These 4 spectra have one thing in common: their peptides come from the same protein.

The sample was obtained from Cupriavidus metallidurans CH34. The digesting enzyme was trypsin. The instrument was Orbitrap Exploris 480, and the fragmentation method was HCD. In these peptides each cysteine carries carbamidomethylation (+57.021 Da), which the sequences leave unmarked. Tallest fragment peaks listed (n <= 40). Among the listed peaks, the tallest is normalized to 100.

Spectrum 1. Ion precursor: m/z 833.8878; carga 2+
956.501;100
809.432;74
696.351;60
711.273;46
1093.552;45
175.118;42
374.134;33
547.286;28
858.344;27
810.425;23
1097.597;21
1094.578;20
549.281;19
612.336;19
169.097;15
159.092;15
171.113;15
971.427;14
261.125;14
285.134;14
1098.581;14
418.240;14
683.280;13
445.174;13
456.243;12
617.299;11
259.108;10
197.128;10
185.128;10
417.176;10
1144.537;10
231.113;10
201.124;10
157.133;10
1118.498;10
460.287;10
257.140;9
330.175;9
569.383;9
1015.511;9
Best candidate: [Gln->pyro-Glu]-QFDAEHFIFMATAR
Posterior probability: 99%
Fragment annotation:
mz,ion
175.118,y1
418.240,y4
549.281,y5
696.351,y6
809.432,y7
956.501,y8
1093.552,y9
547.286,y9++
259.108,b2
374.134,b3
445.174,b4
711.273,b6
858.344,b7
971.427,b8
1118.498,b9
330.175,y3-NH3
231.113,a2
417.176,a4
683.280,a6
257.140,int. HF-CO
285.134,int. HF

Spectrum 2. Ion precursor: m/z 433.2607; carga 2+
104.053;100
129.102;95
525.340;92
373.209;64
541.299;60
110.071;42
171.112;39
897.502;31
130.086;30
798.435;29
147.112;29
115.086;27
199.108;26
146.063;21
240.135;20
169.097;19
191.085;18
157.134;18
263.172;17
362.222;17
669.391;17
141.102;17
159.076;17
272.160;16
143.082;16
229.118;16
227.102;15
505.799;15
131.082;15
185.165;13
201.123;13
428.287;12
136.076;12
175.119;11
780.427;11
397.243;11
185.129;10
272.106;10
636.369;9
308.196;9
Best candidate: AAPTPPIAK
Posterior probability: 99%
Fragment annotation:
mz,ion
147.112,y1
428.287,y4
525.340,y5
263.172,y5++
362.222,y7++
143.082,b2
240.135,b3
129.102,y1-H2O
130.086,y1-NH3
201.123,y2-NH3
115.086,a2
308.196,int. PPI
Another precursor seems to contribute: MSAIVEKPAPEK/3 at m/z 433.90, with y3 373.209, y5 541.299, y6 669.391, y7 798.435, y8 897.502

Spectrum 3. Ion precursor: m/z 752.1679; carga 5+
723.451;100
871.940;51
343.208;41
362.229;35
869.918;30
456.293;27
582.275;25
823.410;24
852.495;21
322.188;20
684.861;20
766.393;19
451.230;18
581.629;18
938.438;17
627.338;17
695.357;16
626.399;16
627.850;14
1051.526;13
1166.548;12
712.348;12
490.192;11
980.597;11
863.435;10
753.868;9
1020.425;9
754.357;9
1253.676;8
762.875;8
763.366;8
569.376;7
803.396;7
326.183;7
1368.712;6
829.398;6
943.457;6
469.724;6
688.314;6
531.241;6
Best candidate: IAHEMLQDIDKETVDFEPNYDGSEKEPGILPAR
Posterior probability: 99%
Fragment annotation:
mz,ion
343.208,y3
456.293,y4
569.376,y5
626.399,y6
723.451,y7
362.229,y7++
852.495,y8
980.597,y9
1253.676,y12
627.338,y12++
1368.712,y13
684.861,y13++
766.393,y14++
871.940,y16++
581.629,y16+++
322.188,b3
451.230,b4
582.275,b5
695.357,b6
823.410,b7
938.438,b8
469.724,b8++
1051.526,b9
1166.548,b10
712.348,b12++
762.875,b13++
869.918,b15++
943.457,b16++
326.183,y3-NH3
863.435,y16-NH3++
753.868,b13-H2O++
754.357,b13-NH3++
803.396,b14-H2O++
490.192,int. PNYD

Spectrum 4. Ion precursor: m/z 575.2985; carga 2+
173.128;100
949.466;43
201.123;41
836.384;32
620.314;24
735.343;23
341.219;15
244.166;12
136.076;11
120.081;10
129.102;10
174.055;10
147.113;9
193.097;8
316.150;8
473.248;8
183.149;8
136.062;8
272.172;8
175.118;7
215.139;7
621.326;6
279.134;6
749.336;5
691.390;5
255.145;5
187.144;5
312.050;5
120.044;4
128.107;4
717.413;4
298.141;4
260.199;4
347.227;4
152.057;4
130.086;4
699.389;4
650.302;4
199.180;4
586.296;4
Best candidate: TVLTDFSNPR
Posterior probability: 99%
Fragment annotation:
mz,ion
175.118,y1
272.172,y2
473.248,y4
620.314,y5
735.343,y6
836.384,y7
949.466,y8
201.123,b2
255.145,y2-NH3
173.128,a2
187.144,int. LT-CO
215.139,int. LT
120.081,imm F

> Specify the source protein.
DNA gyrase subunit A (gyrA, Q1LQH7).

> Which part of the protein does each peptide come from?
IAHEMLQDIDKETVDFEPNYDGSEKEPGILPAR (130-162), AAPTPPIAK (399-407), QFDAEHFIFMATAR (646-659), TVLTDFSNPR (665-674).

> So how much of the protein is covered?
Coverage by residue: 66 of 897 (7%).